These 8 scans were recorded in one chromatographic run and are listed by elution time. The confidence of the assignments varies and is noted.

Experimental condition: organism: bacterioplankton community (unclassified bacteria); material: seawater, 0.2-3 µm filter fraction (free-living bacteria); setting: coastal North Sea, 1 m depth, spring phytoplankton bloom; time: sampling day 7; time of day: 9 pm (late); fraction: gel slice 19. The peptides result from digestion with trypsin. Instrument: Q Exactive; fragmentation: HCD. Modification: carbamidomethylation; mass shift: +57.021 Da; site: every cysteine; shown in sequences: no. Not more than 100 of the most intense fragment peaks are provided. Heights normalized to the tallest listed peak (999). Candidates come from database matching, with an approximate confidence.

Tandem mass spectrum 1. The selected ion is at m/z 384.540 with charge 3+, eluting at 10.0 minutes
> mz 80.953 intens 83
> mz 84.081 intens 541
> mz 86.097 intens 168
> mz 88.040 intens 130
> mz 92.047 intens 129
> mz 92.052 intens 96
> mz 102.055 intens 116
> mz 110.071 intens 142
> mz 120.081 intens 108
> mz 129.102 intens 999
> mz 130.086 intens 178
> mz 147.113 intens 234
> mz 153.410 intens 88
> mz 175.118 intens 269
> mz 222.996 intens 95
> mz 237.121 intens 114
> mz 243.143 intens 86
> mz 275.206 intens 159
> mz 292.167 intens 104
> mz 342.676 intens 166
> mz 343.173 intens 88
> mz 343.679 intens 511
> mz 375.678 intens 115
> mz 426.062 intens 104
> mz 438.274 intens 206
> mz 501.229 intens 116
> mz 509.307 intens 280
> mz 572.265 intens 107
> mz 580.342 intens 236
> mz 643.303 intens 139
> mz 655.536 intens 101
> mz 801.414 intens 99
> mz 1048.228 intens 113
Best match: NKEEAAAYKK (99%)
Cleavages seen: 7 of 9 | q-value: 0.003 | Measured neutral mass: 1150.598 Da | Residues the ladder does not order: N1-K2
Annotation: [(84.08, "imm(K-NH3)"), (102.06, "imm(E)"), (129.10, "y1-H2O"), (130.09, "y1-NH3"), (147.11, "y1"), (243.14, "b2"), (275.21, "y2"), (438.27, "y3"), (501.23, "b4"), (509.31, "y4"), (572.27, "b5"), (580.34, "y5"), (643.30, "b6")]

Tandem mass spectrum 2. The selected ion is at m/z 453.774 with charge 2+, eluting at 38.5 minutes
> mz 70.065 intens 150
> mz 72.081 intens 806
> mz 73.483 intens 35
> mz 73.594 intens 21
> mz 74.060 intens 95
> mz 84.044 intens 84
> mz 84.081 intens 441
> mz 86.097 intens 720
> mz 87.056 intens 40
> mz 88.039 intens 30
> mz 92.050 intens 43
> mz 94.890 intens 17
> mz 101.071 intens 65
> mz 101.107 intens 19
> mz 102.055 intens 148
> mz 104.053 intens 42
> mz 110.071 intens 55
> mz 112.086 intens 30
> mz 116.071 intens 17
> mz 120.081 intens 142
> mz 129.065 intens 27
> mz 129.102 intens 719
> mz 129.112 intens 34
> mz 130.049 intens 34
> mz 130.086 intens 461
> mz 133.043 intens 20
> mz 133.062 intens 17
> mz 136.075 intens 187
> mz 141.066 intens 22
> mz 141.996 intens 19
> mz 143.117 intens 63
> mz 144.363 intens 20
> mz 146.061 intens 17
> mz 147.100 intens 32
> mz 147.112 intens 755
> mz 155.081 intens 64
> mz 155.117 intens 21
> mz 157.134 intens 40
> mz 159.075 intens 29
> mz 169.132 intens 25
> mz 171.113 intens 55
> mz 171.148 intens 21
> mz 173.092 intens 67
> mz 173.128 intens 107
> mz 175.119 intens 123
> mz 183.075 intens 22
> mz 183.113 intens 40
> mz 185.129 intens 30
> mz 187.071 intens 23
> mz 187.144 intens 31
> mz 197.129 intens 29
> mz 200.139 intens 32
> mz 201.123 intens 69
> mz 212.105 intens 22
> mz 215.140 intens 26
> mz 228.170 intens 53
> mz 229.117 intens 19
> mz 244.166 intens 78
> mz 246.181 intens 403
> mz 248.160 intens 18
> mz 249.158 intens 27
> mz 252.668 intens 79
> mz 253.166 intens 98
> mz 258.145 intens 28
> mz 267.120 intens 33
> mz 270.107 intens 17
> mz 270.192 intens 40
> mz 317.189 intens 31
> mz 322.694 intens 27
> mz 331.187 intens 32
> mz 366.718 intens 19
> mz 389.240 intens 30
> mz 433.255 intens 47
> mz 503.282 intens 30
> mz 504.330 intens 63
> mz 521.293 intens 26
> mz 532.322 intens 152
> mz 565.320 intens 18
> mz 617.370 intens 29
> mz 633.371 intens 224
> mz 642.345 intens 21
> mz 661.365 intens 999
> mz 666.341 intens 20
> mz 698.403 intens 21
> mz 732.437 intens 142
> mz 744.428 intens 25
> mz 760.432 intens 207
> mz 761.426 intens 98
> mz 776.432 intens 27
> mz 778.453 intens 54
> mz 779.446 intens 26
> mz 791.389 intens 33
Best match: no reliable match
Measured neutral mass: 905.533 Da

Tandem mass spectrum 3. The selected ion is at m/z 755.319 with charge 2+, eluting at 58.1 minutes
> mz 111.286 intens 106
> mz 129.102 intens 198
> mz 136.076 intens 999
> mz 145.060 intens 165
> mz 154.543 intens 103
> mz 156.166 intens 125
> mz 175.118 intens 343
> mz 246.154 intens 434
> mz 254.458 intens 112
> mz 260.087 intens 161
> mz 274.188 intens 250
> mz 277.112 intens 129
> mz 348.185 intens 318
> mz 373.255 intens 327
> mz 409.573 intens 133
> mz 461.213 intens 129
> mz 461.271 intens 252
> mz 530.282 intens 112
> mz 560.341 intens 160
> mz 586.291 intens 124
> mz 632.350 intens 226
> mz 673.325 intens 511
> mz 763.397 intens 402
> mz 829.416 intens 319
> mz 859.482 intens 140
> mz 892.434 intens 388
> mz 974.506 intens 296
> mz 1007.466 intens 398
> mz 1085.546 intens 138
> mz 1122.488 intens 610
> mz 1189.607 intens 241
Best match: none found
Measured neutral mass: 1508.623 Da

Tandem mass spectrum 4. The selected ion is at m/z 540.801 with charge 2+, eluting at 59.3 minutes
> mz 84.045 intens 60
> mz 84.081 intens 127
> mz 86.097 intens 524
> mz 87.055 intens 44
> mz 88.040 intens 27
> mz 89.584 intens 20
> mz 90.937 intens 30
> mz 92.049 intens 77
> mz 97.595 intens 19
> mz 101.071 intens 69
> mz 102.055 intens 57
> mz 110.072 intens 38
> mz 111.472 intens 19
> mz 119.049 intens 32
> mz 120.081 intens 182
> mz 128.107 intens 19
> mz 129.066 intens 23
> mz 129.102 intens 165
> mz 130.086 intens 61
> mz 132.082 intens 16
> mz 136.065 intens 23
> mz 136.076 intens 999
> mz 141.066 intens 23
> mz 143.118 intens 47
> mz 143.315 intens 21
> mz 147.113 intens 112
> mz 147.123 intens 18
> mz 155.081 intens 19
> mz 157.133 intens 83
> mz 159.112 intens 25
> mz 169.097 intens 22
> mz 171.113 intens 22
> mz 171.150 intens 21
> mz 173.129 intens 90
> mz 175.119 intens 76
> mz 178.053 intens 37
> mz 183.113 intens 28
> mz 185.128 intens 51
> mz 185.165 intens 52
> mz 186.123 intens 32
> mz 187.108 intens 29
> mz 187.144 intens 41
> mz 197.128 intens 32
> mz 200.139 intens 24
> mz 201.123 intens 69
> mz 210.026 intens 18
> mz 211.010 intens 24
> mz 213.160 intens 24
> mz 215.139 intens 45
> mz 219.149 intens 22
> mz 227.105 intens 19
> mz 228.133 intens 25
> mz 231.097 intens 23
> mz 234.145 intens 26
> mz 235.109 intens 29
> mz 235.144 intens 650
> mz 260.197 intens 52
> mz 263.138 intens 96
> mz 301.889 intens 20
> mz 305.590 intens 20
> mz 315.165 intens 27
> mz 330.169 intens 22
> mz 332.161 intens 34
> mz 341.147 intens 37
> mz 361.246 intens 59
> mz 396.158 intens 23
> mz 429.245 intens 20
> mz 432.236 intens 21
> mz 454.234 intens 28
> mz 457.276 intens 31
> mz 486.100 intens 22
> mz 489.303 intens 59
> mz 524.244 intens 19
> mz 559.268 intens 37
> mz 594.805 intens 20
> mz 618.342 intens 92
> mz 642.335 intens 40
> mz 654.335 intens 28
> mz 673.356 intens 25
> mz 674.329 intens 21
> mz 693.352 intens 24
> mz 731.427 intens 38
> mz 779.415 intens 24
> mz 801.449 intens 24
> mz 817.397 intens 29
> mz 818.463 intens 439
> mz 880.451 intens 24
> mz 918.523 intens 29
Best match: YVSLEQTIK (95%)
Cleavages seen: 7 of 8 | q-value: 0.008 | Measured neutral mass: 1079.587 Da | Residues the ladder does not order: Y1-V2
Annotation: [(84.05, "imm(E-H2O)"), (84.08, "imm(K-NH3)"), (86.10, "imm(L/I)"), (101.07, "imm(Q)"), (102.06, "imm(E)"), (129.10, "y1-H2O"), (130.09, "y1-NH3"), (136.08, "imm(Y)"), (147.11, "y1"), (159.11, "internal-VS-CO"), (169.10, "internal-VS-H2O"), (173.13, "internal-SL-CO"), (183.11, "internal-SL-H2O"), (187.11, "internal-VS"), (187.14, "internal-TI-CO"), (197.13, "internal-TI-H2O"), (201.12, "internal-SL"), (215.14, "internal-TI"), (235.14, "a2"), (260.20, "y2"), (263.14, "b2"), (332.16, "b3-H2O"), (361.25, "y3"), (489.30, "y4"), (618.34, "y5"), (731.43, "y6"), (818.46, "y7")]

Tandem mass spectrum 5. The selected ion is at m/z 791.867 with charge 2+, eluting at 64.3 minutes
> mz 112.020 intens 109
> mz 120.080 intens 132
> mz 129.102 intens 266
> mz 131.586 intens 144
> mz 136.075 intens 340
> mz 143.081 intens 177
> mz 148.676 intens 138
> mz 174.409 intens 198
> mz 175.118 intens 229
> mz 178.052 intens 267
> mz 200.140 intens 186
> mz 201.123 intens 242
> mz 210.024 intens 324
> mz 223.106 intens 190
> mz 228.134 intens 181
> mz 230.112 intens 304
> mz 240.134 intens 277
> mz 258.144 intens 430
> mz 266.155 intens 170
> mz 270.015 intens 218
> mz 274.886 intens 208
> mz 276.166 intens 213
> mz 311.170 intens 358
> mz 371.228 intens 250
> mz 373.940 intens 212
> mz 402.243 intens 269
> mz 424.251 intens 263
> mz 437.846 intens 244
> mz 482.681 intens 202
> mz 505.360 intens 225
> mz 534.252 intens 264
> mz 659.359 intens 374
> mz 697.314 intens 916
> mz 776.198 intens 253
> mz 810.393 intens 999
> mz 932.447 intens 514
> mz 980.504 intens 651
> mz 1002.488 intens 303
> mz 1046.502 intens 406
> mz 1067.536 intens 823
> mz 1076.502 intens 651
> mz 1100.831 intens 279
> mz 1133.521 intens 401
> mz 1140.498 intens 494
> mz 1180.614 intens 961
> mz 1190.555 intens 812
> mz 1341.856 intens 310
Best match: unidentified
Measured neutral mass: 1581.719 Da

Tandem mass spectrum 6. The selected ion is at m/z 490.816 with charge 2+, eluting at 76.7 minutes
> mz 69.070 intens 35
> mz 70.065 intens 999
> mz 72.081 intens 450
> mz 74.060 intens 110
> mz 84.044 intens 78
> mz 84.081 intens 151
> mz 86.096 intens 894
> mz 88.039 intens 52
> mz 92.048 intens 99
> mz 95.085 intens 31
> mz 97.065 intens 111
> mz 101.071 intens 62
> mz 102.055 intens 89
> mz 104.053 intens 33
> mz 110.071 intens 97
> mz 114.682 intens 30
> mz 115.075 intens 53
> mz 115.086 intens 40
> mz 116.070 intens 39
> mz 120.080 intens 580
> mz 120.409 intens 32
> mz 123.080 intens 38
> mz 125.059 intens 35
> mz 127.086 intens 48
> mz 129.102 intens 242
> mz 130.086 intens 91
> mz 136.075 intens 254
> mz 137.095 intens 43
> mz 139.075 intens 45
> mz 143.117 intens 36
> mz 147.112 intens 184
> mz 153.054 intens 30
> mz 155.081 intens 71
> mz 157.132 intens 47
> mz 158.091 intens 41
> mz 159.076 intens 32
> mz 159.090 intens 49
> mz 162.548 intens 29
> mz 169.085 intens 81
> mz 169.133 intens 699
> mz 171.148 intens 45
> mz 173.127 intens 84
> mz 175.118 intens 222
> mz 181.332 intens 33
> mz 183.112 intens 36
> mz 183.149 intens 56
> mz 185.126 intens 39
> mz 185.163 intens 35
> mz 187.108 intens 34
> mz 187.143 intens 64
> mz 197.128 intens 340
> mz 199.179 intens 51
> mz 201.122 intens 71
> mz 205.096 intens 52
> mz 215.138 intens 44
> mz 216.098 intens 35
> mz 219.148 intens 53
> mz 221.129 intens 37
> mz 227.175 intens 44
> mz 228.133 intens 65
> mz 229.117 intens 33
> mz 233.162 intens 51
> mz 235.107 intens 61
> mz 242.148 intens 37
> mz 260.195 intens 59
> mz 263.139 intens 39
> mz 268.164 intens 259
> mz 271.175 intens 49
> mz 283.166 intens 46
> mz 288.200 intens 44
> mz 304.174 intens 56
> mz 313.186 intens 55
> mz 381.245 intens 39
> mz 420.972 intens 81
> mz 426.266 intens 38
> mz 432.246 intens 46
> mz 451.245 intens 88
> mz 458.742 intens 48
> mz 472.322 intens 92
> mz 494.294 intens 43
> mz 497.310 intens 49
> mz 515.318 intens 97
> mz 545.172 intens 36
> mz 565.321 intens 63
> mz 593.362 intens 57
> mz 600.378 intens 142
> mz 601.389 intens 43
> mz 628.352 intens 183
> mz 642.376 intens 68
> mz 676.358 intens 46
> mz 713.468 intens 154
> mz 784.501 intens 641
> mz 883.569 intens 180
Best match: unassigned
Measured neutral mass: 979.617 Da

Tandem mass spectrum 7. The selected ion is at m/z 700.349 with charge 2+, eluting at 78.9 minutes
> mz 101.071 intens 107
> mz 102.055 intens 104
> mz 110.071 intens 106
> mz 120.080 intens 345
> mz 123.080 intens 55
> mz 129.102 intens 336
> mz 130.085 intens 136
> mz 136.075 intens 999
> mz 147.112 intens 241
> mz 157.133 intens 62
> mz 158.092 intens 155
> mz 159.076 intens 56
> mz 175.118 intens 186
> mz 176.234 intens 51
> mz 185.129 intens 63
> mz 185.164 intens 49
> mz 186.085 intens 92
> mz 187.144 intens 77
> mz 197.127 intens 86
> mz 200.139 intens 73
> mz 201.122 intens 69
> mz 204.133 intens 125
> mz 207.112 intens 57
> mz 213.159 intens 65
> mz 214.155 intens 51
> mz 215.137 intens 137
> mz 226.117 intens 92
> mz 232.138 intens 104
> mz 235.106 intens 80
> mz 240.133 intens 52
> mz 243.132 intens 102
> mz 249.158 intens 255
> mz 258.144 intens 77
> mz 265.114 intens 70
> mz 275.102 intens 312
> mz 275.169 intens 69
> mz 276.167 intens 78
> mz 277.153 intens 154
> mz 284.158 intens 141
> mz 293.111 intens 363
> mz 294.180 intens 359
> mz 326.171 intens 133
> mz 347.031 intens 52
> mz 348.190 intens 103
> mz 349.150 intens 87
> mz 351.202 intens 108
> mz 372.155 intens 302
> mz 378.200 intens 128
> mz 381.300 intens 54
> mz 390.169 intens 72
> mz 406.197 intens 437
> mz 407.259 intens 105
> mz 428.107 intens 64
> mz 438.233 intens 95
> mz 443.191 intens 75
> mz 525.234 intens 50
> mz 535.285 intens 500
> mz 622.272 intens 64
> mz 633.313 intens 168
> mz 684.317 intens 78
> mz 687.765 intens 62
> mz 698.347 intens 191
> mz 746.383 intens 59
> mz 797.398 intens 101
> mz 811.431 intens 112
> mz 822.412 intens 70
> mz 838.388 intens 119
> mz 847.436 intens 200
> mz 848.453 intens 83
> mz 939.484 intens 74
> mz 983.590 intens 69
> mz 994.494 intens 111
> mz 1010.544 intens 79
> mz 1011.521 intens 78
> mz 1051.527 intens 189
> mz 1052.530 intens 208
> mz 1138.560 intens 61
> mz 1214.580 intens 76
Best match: ELM(+15.99)AQLYPSFGK (99%)
Cleavages seen: 10 of 11 | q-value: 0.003 | Measured neutral mass: 1398.683 Da | Residues the ladder does not order: E1-L2
Annotation: [(101.07, "imm(Q)"), (102.06, "a1"), (120.08, "imm(F)"), (129.10, "y1-H2O"), (130.09, "y1-NH3"), (136.08, "imm(Y)"), (147.11, "y1"), (204.13, "y2"), (215.14, "a2"), (243.13, "b2"), (326.17, "b3-CH4SO"), (351.20, "y3"), (372.16, "b3-H2O"), (390.17, "b3"), (438.23, "y4"), (443.19, "b4-H2O"), (535.29, "y5"), (698.35, "y6"), (811.43, "y7"), (939.48, "y8"), (1010.54, "y9")]

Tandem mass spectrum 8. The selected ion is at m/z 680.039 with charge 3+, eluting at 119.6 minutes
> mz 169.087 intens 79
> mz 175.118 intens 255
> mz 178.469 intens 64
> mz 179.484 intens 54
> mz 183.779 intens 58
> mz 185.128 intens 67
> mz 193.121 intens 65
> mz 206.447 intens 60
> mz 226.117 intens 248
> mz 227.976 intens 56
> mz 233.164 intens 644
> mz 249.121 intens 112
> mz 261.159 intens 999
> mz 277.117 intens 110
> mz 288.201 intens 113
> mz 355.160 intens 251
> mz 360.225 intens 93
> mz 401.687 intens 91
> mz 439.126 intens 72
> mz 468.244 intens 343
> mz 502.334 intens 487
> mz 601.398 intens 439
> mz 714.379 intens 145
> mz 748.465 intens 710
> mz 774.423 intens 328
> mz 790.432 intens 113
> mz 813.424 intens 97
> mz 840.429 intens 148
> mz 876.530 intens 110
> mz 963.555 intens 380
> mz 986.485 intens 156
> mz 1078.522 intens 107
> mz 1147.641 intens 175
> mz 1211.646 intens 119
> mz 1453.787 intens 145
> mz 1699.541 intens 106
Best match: FLVPQELTM(+15.99)TQFLSVIR (98%)
Cleavages seen: 7 of 16 | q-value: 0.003 | Measured neutral mass: 2037.095 Da | Residues the ladder does not order: F1-L2, P4-E6, T8-M9, T10-V15
Annotation: [(175.12, "y1"), (233.16, "a2"), (261.16, "b2"), (288.20, "y2"), (355.16, "internal-PQE"), (360.23, "b3"), (468.24, "internal-PQEL"), (714.38, "b6"), (963.56, "y8"), (1147.64, "y10-CH4SO"), (1211.65, "y10")]